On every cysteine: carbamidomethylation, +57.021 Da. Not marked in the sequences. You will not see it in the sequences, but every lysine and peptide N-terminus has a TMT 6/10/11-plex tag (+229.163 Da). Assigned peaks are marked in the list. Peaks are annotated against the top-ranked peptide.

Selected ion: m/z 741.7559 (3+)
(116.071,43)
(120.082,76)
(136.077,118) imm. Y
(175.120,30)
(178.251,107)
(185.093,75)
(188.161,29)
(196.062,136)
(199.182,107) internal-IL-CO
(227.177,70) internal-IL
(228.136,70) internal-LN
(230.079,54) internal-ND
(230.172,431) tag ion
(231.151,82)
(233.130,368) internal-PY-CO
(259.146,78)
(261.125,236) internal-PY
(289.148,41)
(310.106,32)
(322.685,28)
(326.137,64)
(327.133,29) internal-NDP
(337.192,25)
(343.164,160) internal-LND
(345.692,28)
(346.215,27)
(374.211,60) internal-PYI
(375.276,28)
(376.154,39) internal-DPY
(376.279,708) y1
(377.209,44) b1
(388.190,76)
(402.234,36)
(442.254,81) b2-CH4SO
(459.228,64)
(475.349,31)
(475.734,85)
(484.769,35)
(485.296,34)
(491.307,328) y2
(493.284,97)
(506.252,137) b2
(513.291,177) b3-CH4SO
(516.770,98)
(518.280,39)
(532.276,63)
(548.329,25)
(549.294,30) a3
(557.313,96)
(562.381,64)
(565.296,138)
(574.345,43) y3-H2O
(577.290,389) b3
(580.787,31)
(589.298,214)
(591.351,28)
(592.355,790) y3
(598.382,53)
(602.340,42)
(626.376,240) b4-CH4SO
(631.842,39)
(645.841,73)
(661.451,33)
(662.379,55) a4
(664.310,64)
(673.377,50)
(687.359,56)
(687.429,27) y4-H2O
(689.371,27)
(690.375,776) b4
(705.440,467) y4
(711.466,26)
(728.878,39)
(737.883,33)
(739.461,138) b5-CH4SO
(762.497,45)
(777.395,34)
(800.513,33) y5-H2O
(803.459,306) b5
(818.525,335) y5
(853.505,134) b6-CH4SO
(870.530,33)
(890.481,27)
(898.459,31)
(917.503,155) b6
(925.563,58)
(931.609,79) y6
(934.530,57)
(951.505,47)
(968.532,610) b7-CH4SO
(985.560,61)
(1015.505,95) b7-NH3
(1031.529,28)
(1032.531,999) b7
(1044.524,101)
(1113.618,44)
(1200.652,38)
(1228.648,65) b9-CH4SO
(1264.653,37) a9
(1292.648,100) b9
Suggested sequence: M(ox)EAILNDPYILITDK
Certainty: firm
Chemical formula: C95[13C]8H169N19[15N]2O30S
Calculated mass: 2222.2274 Da
Share of listed intensity explained: 73%
Protein's organism: Desulfitobacterium hafniense
Neutral mass: 2222.246 Da
Order not fixed by the main ion series: P8-Y9

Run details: The specimen is from Desulfitobacterium hafniense DCB-2. Experimental condition: strain: DCB-2; material: cells; extract: OFF-Gel peptide fraction; fraction: 01. Protein digestion was performed with trypsin. Peptides were fragmented with HCD and the spectra were recorded on Orbitrap Fusion Lumos.